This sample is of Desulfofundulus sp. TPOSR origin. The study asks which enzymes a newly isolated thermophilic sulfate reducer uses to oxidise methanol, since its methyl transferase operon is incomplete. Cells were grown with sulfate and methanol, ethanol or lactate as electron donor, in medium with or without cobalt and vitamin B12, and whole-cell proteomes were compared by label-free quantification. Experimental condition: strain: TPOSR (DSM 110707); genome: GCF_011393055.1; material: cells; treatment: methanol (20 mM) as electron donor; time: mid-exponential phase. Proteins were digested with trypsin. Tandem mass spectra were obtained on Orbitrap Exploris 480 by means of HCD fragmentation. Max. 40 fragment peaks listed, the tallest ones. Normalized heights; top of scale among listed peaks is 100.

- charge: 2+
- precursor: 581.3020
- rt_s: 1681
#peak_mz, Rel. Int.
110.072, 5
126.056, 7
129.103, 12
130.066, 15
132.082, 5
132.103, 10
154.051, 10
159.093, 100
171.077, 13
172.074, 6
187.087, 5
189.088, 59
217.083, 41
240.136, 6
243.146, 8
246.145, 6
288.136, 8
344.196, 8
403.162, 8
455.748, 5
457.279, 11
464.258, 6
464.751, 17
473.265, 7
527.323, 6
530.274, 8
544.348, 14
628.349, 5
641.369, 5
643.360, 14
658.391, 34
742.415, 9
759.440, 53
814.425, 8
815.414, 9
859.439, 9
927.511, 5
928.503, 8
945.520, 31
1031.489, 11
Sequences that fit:
1. SEWTNKIGNL | 99%
Modified residues: none
Elemental formula: C51H80N14O17
Monoisotopic mass: 1160.5826 Da
Error: +5.9 ppm
Explained intensity: 79%
Cleavages seen: 7 of 9
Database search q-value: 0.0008
Protein: DUF262 domain-containing protein (SAMN02745219_00395, A0A1M6BD35)
Location: 491-500
Observed mass: 1160.589 Da
Cleavage: one end was not made by the enzyme
Annotated peaks:
mz,ion
132.103,y1
159.093,imm(W)
172.074,internal-GN
189.088,a2
217.083,b2
243.146,internal-NK
246.145,y2
288.136,internal-WT
344.196,internal-TNK
403.162,b3
457.279,internal-TNKI
464.258,y8-H2O^2+
464.751,y8-NH3^2+
473.265,y8^2+
527.323,y5-NH3
530.274,internal-WTNK
544.348,y5
641.369,y6-NH3
658.391,y6
742.415,y7-NH3
759.440,y7
859.439,b7
927.511,y8-H2O
928.503,y8-NH3
945.520,y8